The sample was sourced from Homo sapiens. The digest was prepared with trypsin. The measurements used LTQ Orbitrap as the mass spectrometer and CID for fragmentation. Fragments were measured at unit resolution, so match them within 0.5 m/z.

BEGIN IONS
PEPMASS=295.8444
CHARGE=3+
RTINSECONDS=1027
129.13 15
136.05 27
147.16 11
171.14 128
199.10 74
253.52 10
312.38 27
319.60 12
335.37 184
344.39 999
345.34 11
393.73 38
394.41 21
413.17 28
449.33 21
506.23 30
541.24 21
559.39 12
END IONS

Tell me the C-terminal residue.
Lysine, symbol K.

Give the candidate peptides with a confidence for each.
- VVPWEKK - probable

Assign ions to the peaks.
[(344.39, "y5^2+"), (335.37, "y5-18^2+"), (171.14, "a2"), (199.10, "b2"), (393.73, "y6^2+")]

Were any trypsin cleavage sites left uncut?
After K6; 1 in total.